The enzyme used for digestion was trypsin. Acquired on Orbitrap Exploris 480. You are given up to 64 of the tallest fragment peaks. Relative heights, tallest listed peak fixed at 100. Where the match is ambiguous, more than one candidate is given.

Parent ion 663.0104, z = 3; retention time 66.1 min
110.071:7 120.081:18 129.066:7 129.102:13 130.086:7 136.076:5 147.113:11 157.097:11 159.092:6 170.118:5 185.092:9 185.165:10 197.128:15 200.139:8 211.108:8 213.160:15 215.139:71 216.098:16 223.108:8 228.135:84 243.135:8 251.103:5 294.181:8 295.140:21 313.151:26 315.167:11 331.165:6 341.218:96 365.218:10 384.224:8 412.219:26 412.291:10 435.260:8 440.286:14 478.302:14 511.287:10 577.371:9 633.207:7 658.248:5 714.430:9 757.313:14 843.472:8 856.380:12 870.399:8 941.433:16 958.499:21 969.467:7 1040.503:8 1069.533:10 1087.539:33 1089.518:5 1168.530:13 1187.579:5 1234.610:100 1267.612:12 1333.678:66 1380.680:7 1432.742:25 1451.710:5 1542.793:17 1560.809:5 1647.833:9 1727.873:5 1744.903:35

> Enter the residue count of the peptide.
17 amino acid residues.

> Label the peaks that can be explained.
147.113: y1 | 294.181: y2 | 365.218: y3 | 478.302: y4 | 577.371: y5 | 714.430: y6 | 843.472: y7 | 958.499: y8 | 1087.539: y9 | 1234.610: y10 | 1333.678: y11 | 1432.742: y12 | 1560.809: y13 | 1647.833: y14 | 1744.903: y15 | 243.135: b2 | 129.102: y1-18 | 130.086: y1-17 | 1069.533: y9-18 | 1542.793: y13-18 | 1727.873: y15-17 | 215.139: a2 | 157.097: int PS-28 | 185.092: int PS | 185.165: int VL-28 | 200.139: int QV-28 | 213.160: int VL | 216.098: int SQ | 228.135: int QV | 295.140: int PSQ-18 | 313.151: int PSQ | 315.167: int SQV | 412.219: int PSQV | 511.287: int PSQVV | 110.071: H immonium | 120.081: F immonium

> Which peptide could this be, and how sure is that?
EIPSQVVFEDEHVLAFK [very strong]

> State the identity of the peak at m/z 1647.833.
At m/z 1647.833: y14, corresponding to the last 14 residues (SQVVFEDEHVLAFK), charge 1+.

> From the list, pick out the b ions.
b2.